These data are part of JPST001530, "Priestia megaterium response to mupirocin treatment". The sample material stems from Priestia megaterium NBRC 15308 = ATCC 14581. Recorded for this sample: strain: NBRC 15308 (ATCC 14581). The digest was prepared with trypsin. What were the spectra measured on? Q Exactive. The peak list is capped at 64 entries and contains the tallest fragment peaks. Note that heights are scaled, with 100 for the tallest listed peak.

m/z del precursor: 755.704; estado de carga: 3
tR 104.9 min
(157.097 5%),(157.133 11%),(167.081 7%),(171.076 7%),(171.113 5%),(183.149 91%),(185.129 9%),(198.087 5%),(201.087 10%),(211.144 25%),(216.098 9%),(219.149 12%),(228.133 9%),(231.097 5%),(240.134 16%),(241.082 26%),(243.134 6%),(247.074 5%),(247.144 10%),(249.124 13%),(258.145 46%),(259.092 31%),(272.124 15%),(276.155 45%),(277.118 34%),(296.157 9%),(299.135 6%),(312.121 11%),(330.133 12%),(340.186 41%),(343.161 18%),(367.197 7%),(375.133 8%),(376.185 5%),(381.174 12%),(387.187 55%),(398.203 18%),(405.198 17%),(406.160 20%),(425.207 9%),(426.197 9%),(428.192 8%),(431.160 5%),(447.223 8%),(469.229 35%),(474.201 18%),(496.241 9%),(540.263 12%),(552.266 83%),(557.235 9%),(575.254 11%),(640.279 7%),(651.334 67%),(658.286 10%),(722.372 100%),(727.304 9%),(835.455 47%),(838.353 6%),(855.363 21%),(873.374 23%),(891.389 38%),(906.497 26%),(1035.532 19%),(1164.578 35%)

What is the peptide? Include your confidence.
AGVDMTTSQPIEEALAVFEEK
Certainty: 99%

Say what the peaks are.
276.155 y2
405.198 y3
552.266 y4
651.334 y5
722.372 y6
835.455 y7
906.497 y8
1035.532 y9
1164.578 y10
228.133 b3
343.161 b4
474.201 b5
575.254 b6
891.389 b9
258.145 y2-H2O
387.187 y3-H2O
557.235 b6-H2O
658.286 b7-H2O
873.374 b9-H2O
157.097 int. GV
157.133 int. AL-CO
171.113 int. AV
183.149 int. PI-CO
185.129 int. AL
198.087 int. SQ-H2O
201.087 int. EA
211.144 int. PI
216.098 int. SQ
219.149 int. VF-CO
231.097 int. EE-CO
241.082 int. EE-H2O
243.134 int. IE
247.074 int. DM
247.144 int. VF
249.124 int. FE-CO
259.092 int. EE
272.124 int. GVD
277.118 int. FE
340.186 int. PIE
376.185 int. VFE
406.160 int. FEE
447.223 int. AVFE
469.229 int. PIEE
540.263 int. PIEEA